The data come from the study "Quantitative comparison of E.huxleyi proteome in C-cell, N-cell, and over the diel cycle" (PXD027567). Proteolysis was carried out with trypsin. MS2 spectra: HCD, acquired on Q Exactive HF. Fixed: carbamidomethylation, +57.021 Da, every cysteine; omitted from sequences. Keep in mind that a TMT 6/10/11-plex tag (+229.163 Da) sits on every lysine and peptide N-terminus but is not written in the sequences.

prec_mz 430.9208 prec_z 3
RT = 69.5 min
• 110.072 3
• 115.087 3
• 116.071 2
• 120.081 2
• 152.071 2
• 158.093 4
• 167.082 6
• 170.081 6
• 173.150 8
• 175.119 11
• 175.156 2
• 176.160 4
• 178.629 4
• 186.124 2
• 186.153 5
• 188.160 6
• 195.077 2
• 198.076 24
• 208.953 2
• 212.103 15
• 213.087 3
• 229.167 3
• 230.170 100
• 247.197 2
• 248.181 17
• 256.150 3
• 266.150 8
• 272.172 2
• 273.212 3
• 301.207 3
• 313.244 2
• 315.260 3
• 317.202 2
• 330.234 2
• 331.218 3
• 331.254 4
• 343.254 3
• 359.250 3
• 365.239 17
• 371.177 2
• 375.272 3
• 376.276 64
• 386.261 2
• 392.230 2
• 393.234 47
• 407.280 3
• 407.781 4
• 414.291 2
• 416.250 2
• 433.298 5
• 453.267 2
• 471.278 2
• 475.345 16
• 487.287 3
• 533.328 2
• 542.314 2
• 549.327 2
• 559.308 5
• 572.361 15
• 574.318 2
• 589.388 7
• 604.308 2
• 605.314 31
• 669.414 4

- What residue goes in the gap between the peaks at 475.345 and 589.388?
  Spacing 114.043 -> asparagine (N), residue mass 114.043.

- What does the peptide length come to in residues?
  Number of residues: 7.

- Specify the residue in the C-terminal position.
  Lysine, i.e. K.

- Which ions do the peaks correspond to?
  tag ion 230.170
y1-NH3 359.250
a1 365.239
y1 376.276
y5-H2O²⁺ 392.230
b1 393.234
y2 475.345
y3-NH3 572.361
y3 589.388
b3 605.314
y4-NH3 669.414

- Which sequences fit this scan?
  YPDPNVK, probability 95%

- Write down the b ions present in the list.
  b1 and b3.